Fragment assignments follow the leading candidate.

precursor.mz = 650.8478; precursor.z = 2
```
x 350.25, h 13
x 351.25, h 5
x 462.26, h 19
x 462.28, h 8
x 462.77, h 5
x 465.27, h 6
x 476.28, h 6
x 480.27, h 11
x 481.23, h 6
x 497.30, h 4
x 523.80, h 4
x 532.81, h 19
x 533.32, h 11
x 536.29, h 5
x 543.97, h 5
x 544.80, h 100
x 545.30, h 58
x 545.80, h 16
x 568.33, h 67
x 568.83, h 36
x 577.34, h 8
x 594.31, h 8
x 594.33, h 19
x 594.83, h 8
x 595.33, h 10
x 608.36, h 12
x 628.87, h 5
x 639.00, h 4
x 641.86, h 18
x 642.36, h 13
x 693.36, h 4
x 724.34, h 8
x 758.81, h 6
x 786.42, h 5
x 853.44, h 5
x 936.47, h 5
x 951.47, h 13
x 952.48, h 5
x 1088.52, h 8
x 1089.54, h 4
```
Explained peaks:
- 480.27: y4
- 608.36: y5
- 951.47: y8
- 476.28: y8^2+
- 1088.52: y9
- 544.80: y9^2+
- 350.25: b3
- 465.27: b4
- 594.33: b5
- 693.36: b6
- 936.47: b8
- 532.81: b9^2+
- 568.33: b10^2+
- 462.26: y4-H2O
- 641.86: parent-H2O^2+
- 351.25: b3 isotope
- 952.48: y8 isotope
- 1089.54: y9 isotope
Proposed peptide: IVHDEVKDKAF
P(correct): 99%
Modifications: none
Chemical formula: C59H93N15O18
Source protein: Proteasome subunit alpha type-3 (PSMA3, P25788)
Residues the ladder does not order: I1-V2

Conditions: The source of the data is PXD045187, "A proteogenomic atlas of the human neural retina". Material from Homo sapiens was analysed. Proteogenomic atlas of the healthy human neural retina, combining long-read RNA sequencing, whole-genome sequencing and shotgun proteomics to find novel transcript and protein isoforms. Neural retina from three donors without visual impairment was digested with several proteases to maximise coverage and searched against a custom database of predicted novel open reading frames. Sample conditions: material: neural retina; clinical group: healthy (no visual impairment). Protease for the digest: chymotrypsin. The instrument in this experiment was timsTOF Pro 2. MS2 resolution: low (0.5 m/z tolerance).